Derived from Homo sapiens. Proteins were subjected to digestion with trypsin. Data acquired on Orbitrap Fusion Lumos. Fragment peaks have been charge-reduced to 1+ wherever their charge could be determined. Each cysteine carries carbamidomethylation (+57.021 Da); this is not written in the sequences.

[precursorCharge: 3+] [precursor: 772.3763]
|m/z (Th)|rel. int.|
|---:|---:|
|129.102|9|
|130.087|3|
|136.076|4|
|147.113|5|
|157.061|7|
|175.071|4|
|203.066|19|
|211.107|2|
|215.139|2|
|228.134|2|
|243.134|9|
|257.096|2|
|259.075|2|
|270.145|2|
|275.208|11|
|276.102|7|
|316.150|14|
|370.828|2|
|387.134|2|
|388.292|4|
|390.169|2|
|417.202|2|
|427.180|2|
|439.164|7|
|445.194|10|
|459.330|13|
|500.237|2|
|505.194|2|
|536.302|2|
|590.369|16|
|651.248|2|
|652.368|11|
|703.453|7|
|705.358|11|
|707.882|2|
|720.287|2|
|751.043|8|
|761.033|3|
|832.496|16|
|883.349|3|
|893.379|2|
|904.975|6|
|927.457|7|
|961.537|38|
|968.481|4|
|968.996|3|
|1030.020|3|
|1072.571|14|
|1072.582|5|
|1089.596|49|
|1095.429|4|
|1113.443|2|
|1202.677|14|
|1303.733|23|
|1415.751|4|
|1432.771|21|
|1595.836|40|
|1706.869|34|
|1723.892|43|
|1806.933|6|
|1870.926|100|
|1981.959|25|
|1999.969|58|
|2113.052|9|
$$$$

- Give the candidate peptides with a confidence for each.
  SDLEM[Oxidation]QYETLQEELMALKK
Probability correct: 0.99

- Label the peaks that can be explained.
  147.11 y1, 275.21 y2, 388.29 y3, 459.33 y4, 590.37 y5, 703.45 y6, 832.50 y7, 961.54 y8, 1089.60 y9, 1202.68 y10, 1303.73 y11, 652.37 y11++, 1432.77 y12, 1595.84 y13, 1723.89 y14, 1870.93 y15, 1999.97 y16, 2113.05 y17, 203.07 b2, 316.15 b3, 445.19 b4, 720.29 b6, 883.35 b7, 1113.44 b9, 129.10 y1-H2O, 130.09 y1-NH3, 1072.57 y9-NH3, 536.30 y9-H2O++, 1415.75 y12-NH3, 707.88 y12-H2O++, 1706.87 y14-NH3, 1806.93 y15-CH4SO, 927.46 y15-NH3++, 1981.96 y16-H2O, 427.18 b4-H2O, 1095.43 b9-H2O, 175.07 a2, 751.04 precursor-CH4SO+++, 215.14 TL internal, 243.13 LE internal, 276.10 M[Oxidation]Q internal, 390.17 LEM[Oxidation] internal, 439.16 M[Oxidation]QY internal, 500.24 LQEE internal, 505.19 DLEM[Oxidation] internal, 136.08 Imm-Y

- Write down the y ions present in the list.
  y1, y2, y3, y4, y5, y6, y7, y8, y9, y10, y11, y12, y13, y14, y15, y16 and y17.